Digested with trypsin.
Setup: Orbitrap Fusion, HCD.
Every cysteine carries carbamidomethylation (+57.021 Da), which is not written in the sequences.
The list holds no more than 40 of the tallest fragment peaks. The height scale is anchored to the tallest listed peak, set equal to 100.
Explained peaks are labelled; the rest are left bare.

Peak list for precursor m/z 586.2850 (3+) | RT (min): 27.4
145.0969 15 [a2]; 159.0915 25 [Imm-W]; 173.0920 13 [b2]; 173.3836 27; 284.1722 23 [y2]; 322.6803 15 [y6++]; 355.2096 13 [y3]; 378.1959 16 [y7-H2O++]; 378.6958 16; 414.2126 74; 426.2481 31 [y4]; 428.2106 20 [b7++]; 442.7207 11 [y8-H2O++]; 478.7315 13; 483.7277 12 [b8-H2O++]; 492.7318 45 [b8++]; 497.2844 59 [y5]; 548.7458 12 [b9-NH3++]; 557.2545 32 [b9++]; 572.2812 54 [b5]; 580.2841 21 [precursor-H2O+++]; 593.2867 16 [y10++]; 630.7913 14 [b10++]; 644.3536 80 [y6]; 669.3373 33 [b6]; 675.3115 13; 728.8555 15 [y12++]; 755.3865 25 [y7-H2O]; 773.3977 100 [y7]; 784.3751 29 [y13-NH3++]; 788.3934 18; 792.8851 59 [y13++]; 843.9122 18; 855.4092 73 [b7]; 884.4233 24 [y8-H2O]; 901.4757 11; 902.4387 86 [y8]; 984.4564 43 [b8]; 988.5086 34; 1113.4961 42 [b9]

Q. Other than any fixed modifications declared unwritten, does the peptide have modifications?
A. Yes, the following: deamidation on Q8.

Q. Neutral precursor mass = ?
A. Neutral mass: 1755.833 Da; formula: (m/z − 1.00728) × 3.

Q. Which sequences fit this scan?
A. ATQRDPWQ[Deamidated]EFAAAHK
Chance of being right: 99%

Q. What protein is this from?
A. 30S ribosomal protein S1 (rpsA, A0A0D8FSJ1), residues 285 to 299.

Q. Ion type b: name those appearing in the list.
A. b2, b5, b6, b7, b8, b9 and b10.